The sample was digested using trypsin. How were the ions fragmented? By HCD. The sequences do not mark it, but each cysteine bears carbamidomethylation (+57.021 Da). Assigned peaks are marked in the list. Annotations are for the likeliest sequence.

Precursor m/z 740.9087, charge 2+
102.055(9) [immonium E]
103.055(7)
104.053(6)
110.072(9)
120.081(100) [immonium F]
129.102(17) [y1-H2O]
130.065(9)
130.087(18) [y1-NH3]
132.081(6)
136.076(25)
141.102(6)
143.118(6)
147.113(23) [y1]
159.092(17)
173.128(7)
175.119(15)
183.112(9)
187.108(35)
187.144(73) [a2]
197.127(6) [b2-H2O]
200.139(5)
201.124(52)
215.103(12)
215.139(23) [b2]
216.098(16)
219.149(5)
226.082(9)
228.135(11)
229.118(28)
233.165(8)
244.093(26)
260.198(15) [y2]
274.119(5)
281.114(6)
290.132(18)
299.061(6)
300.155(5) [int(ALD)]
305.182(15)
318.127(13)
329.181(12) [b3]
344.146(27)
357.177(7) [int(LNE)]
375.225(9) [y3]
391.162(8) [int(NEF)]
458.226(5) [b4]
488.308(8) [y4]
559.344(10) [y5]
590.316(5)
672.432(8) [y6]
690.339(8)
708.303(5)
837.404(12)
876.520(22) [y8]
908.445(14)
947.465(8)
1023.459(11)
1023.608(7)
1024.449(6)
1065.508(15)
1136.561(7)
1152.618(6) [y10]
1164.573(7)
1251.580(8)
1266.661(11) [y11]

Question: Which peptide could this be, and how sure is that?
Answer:
1. TLNEFGFIALDIK	near certain

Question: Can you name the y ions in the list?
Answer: y1, y2, y3, y4, y5, y6, y8, y10 and y11.

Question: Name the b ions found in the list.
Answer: b2, b3 and b4.